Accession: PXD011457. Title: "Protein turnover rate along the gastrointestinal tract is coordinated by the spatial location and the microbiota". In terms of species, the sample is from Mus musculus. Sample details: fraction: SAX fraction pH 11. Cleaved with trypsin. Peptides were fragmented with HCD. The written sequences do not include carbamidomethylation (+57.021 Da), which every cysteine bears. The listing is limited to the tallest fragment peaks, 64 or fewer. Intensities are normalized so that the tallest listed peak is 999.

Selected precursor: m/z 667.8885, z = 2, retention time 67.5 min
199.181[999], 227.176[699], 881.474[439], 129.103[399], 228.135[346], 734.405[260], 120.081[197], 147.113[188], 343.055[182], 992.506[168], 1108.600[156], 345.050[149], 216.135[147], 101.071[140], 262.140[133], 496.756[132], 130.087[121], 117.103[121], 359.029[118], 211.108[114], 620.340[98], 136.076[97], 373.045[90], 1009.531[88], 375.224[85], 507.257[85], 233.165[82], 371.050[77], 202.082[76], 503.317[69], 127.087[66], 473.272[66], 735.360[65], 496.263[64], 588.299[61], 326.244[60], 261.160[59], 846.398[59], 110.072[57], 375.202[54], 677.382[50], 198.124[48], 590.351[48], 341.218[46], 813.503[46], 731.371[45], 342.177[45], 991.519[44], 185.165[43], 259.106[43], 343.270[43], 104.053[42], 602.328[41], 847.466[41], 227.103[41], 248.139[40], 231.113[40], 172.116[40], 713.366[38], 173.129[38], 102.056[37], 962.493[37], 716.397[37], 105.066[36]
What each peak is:
ion	m/z
y1 +K	147.113
y2 +D	262.140
y3 +I	375.224
y4 +K	503.317
y5 +S	590.351
y6 +S	677.382
y7 +G	734.405
y8 +F	881.474
y9 +Q	1009.531
y10 +V	1108.600
b2 +LI	227.176
b3 +V	326.244
y1-H2O	129.103
y1-NH3	130.087
y7-H2O	716.397
y9-H2O	991.519
y9-NH3	992.506
y9-H2O(2+)	496.263
y9-NH3(2+)	496.756
a2	199.181
int SK-H2O	198.124
int SK	216.135
int VQ	228.135
int IVQ	341.218
int VQF	375.202
imm(Q)	101.071
imm(F)	120.081
Proposed sequence: LIVQFGSSKIDK (0.99)
Monoisotopic mass: 1333.7606 Da; Error: +1.4 ppm; Share of listed intensity explained: 68%; Backbone bonds with an ion: 10 of 11; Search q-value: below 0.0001; Protein match: Tryptophan--tRNA ligase, cytoplasmic (Wars1, P32921); Protein's organism: Mus musculus